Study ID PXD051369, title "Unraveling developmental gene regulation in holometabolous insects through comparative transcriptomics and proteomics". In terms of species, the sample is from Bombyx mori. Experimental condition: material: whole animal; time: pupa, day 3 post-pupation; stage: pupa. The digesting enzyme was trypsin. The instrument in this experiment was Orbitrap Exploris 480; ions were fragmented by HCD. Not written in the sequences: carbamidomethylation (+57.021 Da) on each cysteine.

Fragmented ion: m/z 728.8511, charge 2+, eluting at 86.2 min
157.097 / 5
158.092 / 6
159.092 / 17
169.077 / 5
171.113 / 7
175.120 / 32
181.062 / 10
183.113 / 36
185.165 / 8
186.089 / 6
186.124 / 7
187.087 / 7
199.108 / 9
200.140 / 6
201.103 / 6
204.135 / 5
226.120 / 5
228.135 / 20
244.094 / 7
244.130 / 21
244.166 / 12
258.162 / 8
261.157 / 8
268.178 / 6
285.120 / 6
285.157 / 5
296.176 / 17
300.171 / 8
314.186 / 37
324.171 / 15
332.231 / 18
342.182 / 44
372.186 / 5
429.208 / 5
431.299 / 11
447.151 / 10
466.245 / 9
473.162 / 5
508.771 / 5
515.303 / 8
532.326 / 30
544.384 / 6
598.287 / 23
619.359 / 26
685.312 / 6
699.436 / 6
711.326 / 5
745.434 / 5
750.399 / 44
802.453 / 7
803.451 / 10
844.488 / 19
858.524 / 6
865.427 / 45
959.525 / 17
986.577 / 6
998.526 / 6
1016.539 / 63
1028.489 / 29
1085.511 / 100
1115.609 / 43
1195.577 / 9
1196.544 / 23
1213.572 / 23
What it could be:
- SGVQGYDMSPFIR: firm, 99%
Modified residues: none; Formula: C64H97N17O20S; Monoisotopic mass: 1455.6816 Da; Share of listed intensity explained: 46%; Cleavages seen: 8 of 12; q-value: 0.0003; Observed mass: 1455.688 Da; Stretches of unproven order: S1-V3, P10-I12
Labelled peaks: 1085.511 y9; 865.427 y7; 750.399 y6; 175.120 y1; 532.326 y4; 1028.489 y8; 619.359 y5; 1196.544 y10-17; 1213.572 y10; 598.287 y10-18^2+; 244.130 b3; 228.135 internal VQ; 515.303 y4-17; 158.092 y1-17; 186.089 internal QG; 200.140 internal VQ-28; 285.157 internal GVQ; 372.186 b4; 429.208 b5; 157.097 internal GV; 226.120 b3-18